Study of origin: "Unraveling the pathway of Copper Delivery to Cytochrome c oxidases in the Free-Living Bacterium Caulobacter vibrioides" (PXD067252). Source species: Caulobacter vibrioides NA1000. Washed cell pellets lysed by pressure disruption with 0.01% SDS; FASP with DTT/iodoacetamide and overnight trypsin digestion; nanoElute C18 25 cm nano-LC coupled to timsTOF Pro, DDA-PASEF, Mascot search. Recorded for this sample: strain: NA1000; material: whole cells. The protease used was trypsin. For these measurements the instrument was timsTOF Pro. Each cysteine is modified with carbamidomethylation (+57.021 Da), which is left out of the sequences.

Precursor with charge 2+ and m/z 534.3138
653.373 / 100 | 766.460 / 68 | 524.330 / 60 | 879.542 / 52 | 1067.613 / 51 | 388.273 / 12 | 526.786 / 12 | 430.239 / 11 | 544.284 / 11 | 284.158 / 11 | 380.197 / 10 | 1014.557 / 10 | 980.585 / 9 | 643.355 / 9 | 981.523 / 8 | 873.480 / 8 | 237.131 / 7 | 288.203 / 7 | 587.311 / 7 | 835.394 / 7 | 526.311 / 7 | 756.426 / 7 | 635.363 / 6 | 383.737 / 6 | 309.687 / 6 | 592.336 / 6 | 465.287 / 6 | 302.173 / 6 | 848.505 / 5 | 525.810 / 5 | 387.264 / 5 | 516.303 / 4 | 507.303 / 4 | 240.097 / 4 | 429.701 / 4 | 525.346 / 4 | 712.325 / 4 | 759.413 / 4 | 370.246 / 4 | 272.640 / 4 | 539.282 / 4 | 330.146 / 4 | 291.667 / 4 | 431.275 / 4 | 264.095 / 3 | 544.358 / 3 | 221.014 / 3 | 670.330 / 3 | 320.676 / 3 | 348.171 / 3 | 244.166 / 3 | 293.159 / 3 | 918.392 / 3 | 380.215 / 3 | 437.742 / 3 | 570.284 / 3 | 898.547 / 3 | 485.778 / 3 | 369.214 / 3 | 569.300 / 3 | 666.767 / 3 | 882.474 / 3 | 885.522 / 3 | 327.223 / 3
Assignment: STLLEHVLR, very strong
PTMs: none; Formula: C47H82N14O14; Theoretical neutral mass: 1066.6135 Da; Error: -0.4 ppm; Explained intensity: 55%; Backbone bonds with an ion: 7 of 8; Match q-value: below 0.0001; Observed mass: 1066.613 Da
Fragment assignments:
b3-H2O 284.158
y2 288.203
b3 302.173
y3-NH3 370.246
y6²⁺ 383.737
y3 387.264
y7-H2O²⁺ 431.275
y4-NH3 507.303
y4 524.330
prec-NH3²⁺ 525.810
prec-NH3²⁺ isotope 526.311
y5-H2O 635.363
y5 653.373
y6 766.460
y7 879.542
y8 980.585